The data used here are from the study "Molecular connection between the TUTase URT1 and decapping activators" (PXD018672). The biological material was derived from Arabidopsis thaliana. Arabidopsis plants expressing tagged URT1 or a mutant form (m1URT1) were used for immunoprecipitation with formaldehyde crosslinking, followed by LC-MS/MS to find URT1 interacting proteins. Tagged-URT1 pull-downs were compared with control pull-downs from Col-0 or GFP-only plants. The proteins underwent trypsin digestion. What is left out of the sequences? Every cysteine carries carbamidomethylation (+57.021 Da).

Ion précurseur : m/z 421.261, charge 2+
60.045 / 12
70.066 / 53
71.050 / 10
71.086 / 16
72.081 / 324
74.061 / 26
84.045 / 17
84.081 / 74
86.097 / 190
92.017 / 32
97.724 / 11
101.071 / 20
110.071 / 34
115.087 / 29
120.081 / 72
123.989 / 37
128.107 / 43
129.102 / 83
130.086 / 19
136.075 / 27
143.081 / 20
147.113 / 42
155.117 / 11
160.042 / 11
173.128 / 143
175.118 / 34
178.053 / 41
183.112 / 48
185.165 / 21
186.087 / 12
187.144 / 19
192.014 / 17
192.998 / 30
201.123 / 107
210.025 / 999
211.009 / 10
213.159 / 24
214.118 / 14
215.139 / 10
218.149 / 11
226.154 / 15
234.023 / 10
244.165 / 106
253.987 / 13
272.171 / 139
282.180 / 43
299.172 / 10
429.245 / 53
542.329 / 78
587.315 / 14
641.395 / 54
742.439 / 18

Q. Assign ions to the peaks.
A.
147.113: y1
218.149: y2
429.245: y5
542.329: y6
641.395: y7
201.123: b2
129.102: y1-18
130.086: y1-17
183.112: b2-18
282.180: b3-18
60.045: a1
173.128: a2
70.066: imm(P)
72.081: imm(V)
84.081: imm(K-17)
86.097: imm(L/I)

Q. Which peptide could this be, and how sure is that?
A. SLVLGPGAK
Certainty: confident, 99%

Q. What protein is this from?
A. TTL2 (AXX17_At3g15590, A0A178V935), residues 192 to 200.

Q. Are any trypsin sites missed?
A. The peptide contains none.